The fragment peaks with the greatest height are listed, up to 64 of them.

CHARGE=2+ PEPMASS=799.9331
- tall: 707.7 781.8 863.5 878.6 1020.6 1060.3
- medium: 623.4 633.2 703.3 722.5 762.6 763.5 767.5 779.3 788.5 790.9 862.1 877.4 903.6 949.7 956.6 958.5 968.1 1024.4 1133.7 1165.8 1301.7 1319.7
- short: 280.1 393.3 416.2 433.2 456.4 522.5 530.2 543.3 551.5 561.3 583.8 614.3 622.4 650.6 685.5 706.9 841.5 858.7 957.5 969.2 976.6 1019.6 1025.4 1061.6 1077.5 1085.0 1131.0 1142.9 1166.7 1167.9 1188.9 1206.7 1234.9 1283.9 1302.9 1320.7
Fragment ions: 280.1 y2 +K(+4.03)E | 393.3 y3 +I | 522.5 y4 +E | 623.4 y5 +T | 722.5 y6 +V | 878.6 y8 +GV | 949.7 y9 +A | 1020.6 y10 +A | 1133.7 y11 +I | 1234.9 y12 +T | 650.6 b7 | 877.4 b10 +AGV | 976.6 b11 +V | 1077.5 b12 +T | 1206.7 b13 +E | 1319.7 b14 +I | 561.3 b6-H2O | 703.3 b8-H2O | 958.5 b11-H2O | 1301.7 b14-H2O | 622.4 a7 | 790.9 p-H2O²⁺ | 1302.9 b14-H2O M+1 | 1320.7 b14 M+1
Possible peptides:
1. YGGSTIAAGVVTEIK(+4.03)E: 99%
Monoisotopic mass: 1597.8501 Da; Mass error: +1.0 ppm; Bonds covered: 10 of 15; Source protein: HBS1-like protein (HBS1L, Q9Y450); Order not shown by the fragments: Y1-S4, G9-V10, K15-E16

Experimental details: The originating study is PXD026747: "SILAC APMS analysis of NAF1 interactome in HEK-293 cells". The material is from Homo sapiens. Sample details: strain: Flp-In T-REx 293; material: cells; time: 3 h induction. Protease used: trypsin. What were the spectra measured on? LTQ Orbitrap Elite. Fragment masses are of low resolution, good to about 0.5 m/z.